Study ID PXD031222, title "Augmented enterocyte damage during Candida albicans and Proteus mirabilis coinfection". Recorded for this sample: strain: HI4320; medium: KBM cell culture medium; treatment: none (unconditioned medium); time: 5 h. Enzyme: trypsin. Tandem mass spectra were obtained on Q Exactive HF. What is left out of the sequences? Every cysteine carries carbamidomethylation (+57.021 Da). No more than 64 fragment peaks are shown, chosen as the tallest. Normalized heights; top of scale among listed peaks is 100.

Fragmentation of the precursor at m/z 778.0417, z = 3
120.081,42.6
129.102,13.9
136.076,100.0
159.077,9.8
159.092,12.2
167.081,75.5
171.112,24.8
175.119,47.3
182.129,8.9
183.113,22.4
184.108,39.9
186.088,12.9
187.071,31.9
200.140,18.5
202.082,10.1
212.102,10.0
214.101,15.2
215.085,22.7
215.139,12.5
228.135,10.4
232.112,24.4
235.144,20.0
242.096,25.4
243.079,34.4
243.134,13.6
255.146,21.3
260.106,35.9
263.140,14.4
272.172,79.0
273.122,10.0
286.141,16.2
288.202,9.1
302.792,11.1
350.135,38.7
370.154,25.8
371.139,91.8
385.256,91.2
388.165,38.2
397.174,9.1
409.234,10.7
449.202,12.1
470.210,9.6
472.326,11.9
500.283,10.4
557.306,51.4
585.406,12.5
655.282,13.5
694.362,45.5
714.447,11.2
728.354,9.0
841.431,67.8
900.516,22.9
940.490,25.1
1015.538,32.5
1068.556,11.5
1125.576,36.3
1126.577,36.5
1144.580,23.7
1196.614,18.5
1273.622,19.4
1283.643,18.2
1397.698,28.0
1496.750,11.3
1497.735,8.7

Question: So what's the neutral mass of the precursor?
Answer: By the relation M = (m/z − 1.00728) × 3, M is 2331.103 Da.

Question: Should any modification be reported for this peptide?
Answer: No modification to report.

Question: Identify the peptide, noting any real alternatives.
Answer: QMQVGEYVNSAGQVFHGDIPR
How sure: 99%
Competing matches: none in contention

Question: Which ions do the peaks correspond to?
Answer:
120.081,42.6 F immonium
129.102,13.9 ?
136.076,100.0 Y immonium
159.077,9.8 SA internal
159.092,12.2 ?
167.081,75.5 ?
171.112,24.8 ?
175.119,47.3 y1
182.129,8.9 ?
183.113,22.4 ?
184.108,39.9 ?
186.088,12.9 GQ internal
187.071,31.9 GE internal
200.140,18.5 QV-CO internal
202.082,10.1 NS internal
212.102,10.0 ?
214.101,15.2 ?
215.085,22.7 ?
215.139,12.5 ?
228.135,10.4 QV internal
232.112,24.4 a2
235.144,20.0 YV-CO internal
242.096,25.4 b2-H2O
243.079,34.4 b2-NH3
243.134,13.6 ?
255.146,21.3 y2-NH3
260.106,35.9 b2
263.140,14.4 YV internal
272.172,79.0 y2
273.122,10.0 NSA internal
286.141,16.2 VGE internal
288.202,9.1 ?
302.792,11.1 ?
350.135,38.7 GEY internal
370.154,25.8 b3-H2O
371.139,91.8 b3-NH3
385.256,91.2 y3
388.165,38.2 b3
397.174,9.1 ?
409.234,10.7 ?
449.202,12.1 VGEY internal
470.210,9.6 b4-NH3
472.326,11.9 ?
500.283,10.4 y4
557.306,51.4 y5
585.406,12.5 ?
655.282,13.5 b6-H2O
694.362,45.5 y6
714.447,11.2 ?
728.354,9.0 ?
841.431,67.8 y7
900.516,22.9 ?
940.490,25.1 y8
1015.538,32.5 ?
1068.556,11.5 y9
1125.576,36.3 y10
1126.577,36.5 y10 isotope
1144.580,23.7 ?
1196.614,18.5 y11
1273.622,19.4 ?
1283.643,18.2 y12
1397.698,28.0 y13
1496.750,11.3 y14
1497.735,8.7 ?